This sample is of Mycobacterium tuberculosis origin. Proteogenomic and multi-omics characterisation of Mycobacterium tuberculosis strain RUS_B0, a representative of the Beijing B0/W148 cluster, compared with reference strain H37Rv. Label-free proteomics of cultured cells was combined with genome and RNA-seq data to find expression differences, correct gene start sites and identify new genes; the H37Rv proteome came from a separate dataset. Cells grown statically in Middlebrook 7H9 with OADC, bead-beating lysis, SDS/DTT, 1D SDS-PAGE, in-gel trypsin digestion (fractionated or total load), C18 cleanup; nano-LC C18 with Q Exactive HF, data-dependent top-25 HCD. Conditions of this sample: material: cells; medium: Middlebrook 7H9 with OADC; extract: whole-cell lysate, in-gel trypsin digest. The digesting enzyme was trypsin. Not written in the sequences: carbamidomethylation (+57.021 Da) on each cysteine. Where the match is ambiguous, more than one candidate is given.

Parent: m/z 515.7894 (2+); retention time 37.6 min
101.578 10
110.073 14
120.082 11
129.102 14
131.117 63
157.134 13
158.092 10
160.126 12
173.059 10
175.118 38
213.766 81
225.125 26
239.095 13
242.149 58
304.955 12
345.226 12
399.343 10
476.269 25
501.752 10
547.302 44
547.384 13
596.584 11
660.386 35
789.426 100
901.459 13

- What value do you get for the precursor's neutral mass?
  With 1.00728 as the proton mass, (m/z − 1.00728) × 2 = 1029.564 Da.

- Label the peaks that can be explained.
  158.09: y1-NH3
175.12: y1
225.13: b2-NH3
242.15: b2
345.23: y3
476.27: y4
547.30: y5
660.39: y6
789.43: y7

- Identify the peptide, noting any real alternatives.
  LQEIAMGIR
Conf.: 0.99
Competing matches: none close

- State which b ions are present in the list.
  b2.

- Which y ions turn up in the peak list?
  y1, y3, y4, y5, y6 and y7.